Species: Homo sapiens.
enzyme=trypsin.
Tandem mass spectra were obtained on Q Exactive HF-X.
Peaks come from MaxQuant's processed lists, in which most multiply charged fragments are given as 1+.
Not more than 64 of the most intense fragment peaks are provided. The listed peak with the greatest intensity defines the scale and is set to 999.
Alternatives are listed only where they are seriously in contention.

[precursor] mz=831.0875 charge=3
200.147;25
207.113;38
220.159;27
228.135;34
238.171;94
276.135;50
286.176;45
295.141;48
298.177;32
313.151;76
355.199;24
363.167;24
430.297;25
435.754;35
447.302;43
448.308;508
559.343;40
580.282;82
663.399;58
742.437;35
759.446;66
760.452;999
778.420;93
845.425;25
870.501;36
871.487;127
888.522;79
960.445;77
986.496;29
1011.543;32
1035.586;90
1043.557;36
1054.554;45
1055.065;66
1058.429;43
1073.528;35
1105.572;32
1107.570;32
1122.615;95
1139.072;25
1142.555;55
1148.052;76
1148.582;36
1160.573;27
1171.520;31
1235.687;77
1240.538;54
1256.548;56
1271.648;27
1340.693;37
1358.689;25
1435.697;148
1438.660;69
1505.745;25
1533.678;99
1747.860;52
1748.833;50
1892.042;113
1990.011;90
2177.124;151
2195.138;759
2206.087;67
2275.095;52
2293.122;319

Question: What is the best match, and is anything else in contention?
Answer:
- VVSSEGGR[Label:13C(6)]PS[Phospho]VDLSFQPSQPLSK[Label:2H(4)] (firm)

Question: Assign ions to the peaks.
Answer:
- 238.17: y2 +SK[Label:2H(4)]
- 448.31: y4 +PL
- 663.40: y6 +SQ
- 760.45: y7 +P
- 888.52: y8 +Q
- 1035.59: y9 +F
- 1122.62: y10 +S
- 1235.69: y11 +L
- 1990.01: y18
- 2206.09: y20 +SE
- 2293.12: y21 +S
- 286.18: b3 +VVS
- 778.42: b8
- 220.16: y2-H2O
- 430.30: y4-H2O
- 559.34: y5-NH3
- 742.44: y7-H2O
- 870.50: y8-H2O
- 871.49: y8-NH3
- 435.75: y8-H2O²⁺
- 1892.04: y18-H3PO4
- 986.50: y18-H2O²⁺
- 1054.55: y20-H3PO4²⁺
- 2195.14: y21-H3PO4
- 2275.10: y21-H2O
- 355.20: b4-H2O
- 1043.56: b11-H3PO4
- 1438.66: b14-H2O
- 276.14: internal FQ
- 295.14: internal QPS-H2O
- 298.18: internal PLS
- 313.15: internal QPS
- 363.17: internal SFQ
- 1055.07: y20-H3PO4²⁺ iso1

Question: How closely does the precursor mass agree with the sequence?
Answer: Theoretical m/z 831.0873; mass error +0.2 ppm.

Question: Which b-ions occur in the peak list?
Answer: b3 and b8.